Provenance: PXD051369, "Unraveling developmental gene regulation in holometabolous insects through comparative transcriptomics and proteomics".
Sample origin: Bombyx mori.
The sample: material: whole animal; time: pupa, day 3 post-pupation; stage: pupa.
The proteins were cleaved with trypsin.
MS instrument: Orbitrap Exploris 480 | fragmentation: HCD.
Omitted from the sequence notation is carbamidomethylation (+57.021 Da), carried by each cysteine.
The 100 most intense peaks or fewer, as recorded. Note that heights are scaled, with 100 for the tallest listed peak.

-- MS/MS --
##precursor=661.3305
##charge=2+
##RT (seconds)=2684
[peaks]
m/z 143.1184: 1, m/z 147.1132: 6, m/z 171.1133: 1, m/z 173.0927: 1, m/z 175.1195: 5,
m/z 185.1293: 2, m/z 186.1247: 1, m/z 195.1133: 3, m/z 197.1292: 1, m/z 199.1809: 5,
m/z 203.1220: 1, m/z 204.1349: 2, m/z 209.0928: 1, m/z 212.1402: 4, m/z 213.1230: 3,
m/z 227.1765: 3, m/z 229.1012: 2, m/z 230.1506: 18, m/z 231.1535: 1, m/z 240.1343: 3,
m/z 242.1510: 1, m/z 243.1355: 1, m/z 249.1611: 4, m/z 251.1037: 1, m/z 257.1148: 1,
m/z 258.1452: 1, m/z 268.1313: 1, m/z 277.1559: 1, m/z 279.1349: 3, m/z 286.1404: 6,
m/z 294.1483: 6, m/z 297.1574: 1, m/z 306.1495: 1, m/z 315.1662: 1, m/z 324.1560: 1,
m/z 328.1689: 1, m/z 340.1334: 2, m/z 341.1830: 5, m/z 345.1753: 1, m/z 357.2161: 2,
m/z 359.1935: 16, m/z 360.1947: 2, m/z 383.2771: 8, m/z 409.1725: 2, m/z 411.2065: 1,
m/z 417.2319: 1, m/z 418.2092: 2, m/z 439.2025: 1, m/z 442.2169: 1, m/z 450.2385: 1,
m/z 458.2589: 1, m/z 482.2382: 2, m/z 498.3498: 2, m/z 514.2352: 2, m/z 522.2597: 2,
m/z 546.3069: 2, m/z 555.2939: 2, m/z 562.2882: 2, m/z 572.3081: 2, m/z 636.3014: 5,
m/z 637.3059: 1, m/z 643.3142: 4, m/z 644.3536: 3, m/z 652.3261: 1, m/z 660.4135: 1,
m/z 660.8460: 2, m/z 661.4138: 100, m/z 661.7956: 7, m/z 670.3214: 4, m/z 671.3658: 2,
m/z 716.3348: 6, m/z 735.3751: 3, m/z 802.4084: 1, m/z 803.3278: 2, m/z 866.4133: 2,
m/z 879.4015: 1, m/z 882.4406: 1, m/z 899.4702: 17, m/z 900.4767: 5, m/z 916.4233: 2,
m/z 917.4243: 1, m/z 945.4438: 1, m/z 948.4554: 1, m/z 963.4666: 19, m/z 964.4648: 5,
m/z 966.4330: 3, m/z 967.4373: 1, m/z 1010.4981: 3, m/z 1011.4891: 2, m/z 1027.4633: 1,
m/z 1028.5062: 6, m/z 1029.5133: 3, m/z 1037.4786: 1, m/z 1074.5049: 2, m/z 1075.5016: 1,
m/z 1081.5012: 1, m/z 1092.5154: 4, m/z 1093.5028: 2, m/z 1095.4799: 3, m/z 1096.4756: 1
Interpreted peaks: 147.1132 y1, 294.1483 y2, 409.1725 y3, 522.2597 y4, 636.3014 y5, 735.3751 y6, 866.4133 y7, 963.4666 y8, 482.2382 y8(2+), 1092.5154 y9, 230.1506 b2, 359.1935 b3, 1028.5062 b9, 345.1753 y3-64, 458.2589 y4-64, 572.3081 y5-64, 899.4702 y8-64, 945.4438 y8-18, 450.2385 y8-64(2+), 1074.5049 y9-18, 212.1402 b2-18, 213.1230 b2-17, 341.1830 b3-18, 1010.4981 b9-18, 1011.4891 b9-17, 652.3261 precursor-18(2+), 229.1012 int(PM), 240.1343 int(KE-18), 258.1452 int(KE), 328.1689 int(PMV), 555.2939 int(PMVNL), 670.3214 int(PMVNLD), 231.1535 b2 isotope, 360.1947 b3 isotope, 637.3059 y5 isotope, 900.4767 y8-64 isotope, 964.4648 y8 isotope, 1029.5133 b9 isotope, 1075.5016 y9-18 isotope
Suggested sequence: TKEPMVNLDM[+15.9949]K
Match confidence: confident, 99%
Modifications: oxidation on M10
Formula: C55H96N14O19S2
Theoretical neutral mass: 1320.6418 Da
Mass error: +3.5 ppm
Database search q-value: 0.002
Stretches of unproven order: T1-K2